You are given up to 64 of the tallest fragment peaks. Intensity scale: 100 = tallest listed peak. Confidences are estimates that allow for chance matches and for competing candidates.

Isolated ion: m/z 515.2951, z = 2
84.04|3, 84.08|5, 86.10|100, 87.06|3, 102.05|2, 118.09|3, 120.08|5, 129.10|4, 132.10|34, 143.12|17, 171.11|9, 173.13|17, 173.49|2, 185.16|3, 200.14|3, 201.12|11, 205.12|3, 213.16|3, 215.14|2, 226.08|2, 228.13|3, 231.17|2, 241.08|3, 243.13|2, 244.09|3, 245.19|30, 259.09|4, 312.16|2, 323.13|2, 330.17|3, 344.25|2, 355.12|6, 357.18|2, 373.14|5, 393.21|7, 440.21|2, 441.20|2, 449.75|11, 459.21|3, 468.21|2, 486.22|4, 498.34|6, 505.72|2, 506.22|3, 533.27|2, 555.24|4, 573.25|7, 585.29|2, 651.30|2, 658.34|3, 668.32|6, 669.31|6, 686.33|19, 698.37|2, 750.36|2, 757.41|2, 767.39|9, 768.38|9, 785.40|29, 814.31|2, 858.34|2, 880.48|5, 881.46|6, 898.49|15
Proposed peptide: SLEENIVIL 99%
Modifications: none
Error: +0.3 ppm
Matched intensity: 79%
Protein: Hyaluronan mediated motility receptor (HMMR, O75330)
Protein positions: 274-282
Precursor neutral mass: 1028.576 Da
Ions assigned:
m/z 86.10: L/I immonium
m/z 132.10: y1
m/z 245.19: y2
m/z 785.40: b7
m/z 686.33: b6
m/z 173.13: a2
m/z 898.49: b8
m/z 201.12: b2
m/z 768.38: b7-NH3
m/z 767.39: b7-H2O
m/z 573.25: b5
m/z 355.12: internal EEN-H2O
m/z 668.32: b6-H2O
m/z 881.46: b8-NH3
m/z 669.31: b6-NH3
m/z 373.14: internal EEN
m/z 880.48: b8-H2O
m/z 555.24: b5-H2O
m/z 259.09: internal EE
m/z 486.22: internal LEEN
m/z 241.08: internal EE-H2O
m/z 330.17: b3
m/z 228.13: internal NI
m/z 213.16: internal IV
m/z 185.16: internal IV-CO
m/z 200.14: internal NI-CO
m/z 244.09: internal EN
m/z 658.34: a6
m/z 459.21: b4
m/z 84.04: E-H2O immonium
m/z 87.06: N immonium
m/z 441.20: b4-H2O
m/z 215.14: internal LE-CO
m/z 757.41: a7
m/z 102.05: E immonium
m/z 357.18: internal ENI
m/z 243.13: internal LE
m/z 344.25: y3
m/z 312.16: b3-H2O
m/z 226.08: internal EN-H2O

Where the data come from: The biological material was derived from Homo sapiens. Sample details: run type: fraction series; strain: SK-N-MC expressing HLA-A*02:01; material: cells; health: Ewing sarcoma; treatment: interferon gamma; dose: 100 IU/mL; time: 24 h; extract: HLA class I peptides (bb7.2 immunoprecipitation); fraction: 9. The spectra come from peptides that were not subjected to protease digestion. Fragmentation: HCD; instrument: Orbitrap Fusion.